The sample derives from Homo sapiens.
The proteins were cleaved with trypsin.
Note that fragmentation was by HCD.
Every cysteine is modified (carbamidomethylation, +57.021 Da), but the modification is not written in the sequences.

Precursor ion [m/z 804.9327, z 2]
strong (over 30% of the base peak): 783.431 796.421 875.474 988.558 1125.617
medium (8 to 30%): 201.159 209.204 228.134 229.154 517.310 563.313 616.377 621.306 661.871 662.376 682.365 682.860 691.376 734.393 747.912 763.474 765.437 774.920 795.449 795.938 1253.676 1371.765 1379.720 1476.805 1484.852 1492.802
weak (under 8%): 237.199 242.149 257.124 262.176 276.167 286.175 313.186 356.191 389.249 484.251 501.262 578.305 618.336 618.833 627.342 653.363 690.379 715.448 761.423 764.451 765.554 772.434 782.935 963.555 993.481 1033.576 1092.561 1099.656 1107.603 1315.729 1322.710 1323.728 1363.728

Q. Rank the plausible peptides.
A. (+43.01)-ALQQHLCVVQLTR
How sure: confident
Other candidates: none

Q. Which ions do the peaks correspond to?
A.
m/z 276.17: y2
m/z 389.25: y3
m/z 517.31: y4
m/z 616.38: y5
m/z 715.45: y6
m/z 875.47: y7
m/z 988.56: y8
m/z 1125.62: y9
m/z 563.31: y9++
m/z 1253.68: y10
m/z 627.34: y10++
m/z 691.38: y11++
m/z 747.91: y12++
m/z 228.13: b2
m/z 356.19: b3
m/z 484.25: b4
m/z 621.31: b5
m/z 734.39: b6
m/z 1092.56: b9
m/z 1107.60: y9-H2O
m/z 618.34: y10-H2O++
m/z 618.83: y10-NH3++
m/z 1363.73: y11-H2O
m/z 682.37: y11-H2O++
m/z 682.86: y11-NH3++
m/z 1476.81: y12-H2O
m/z 796.42: precursor-NH3++
m/z 242.15: LQ internal
m/z 257.12: QQ internal

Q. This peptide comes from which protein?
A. N-alpha-acetyltransferase 25, NatB auxiliary subunit (NAA25, Q14CX7), residues 410 to 422.

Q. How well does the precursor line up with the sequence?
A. Theoretical m/z 804.9356; mass error -3.6 ppm.

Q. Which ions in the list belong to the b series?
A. b2, b3, b4, b5, b6 and b9.

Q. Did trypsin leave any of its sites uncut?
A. Zero missed sites.